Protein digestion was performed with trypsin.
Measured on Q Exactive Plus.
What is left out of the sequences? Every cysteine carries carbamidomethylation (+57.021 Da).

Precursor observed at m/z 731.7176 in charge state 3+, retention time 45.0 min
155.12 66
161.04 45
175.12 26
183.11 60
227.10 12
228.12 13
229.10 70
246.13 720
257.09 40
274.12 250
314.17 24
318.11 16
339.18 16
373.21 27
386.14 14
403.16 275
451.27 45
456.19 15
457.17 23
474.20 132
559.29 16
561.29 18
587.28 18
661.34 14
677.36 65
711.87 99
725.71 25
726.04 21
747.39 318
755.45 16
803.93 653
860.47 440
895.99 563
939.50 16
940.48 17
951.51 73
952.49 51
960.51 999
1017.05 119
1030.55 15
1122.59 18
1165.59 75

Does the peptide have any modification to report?
Nope.

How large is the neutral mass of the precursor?
Using (m/z − 1.00728) × 3, the mass is 2192.131 Da.

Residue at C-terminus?
R, that is, arginine.

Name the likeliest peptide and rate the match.
CLEAIIATRPEYVPELYR
Confidence in the match: 99%

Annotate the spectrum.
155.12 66 ?
161.04 45 ?
175.12 26 y1
183.11 60 ?
227.10 12 internal PE
228.12 13 ?
229.10 70 ?
246.13 720 a2
257.09 40 ?
274.12 250 b2
314.17 24 internal LEA
318.11 16 ?
339.18 16 y5++
373.21 27 ?
386.14 14 ?
403.16 275 b3
451.27 45 y3
456.19 15 b4-H2O
457.17 23 ?
474.20 132 b4
559.29 16 a5
561.29 18 ?
587.28 18 b5
661.34 14 y10++
677.36 65 y5
711.87 99 y11++
725.71 25 precursor-H2O+++
726.04 21 precursor-NH3+++
747.39 318 y12++
755.45 16 ?
803.93 653 y13++
860.47 440 y14++
895.99 563 y15++
939.50 16 y7
940.48 17 ?
951.51 73 y16-H2O++
952.49 51 ?
960.51 999 y16++
1017.05 119 y17++
1030.55 15 ?
1122.59 18 ?
1165.59 75 y9

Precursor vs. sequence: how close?
We calculate m/z 731.7173, so the error is +0.5 ppm.

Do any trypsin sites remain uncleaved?
No, none.

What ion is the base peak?
Assignment for m/z 960.51: y16++, i.e. the last 16 residues (EAIIATRPEYVPELYR), charge 2+.

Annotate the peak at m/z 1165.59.
m/z 1165.59 is assigned as y9, that is, the last 9 residues (PEYVPELYR), charge 1+.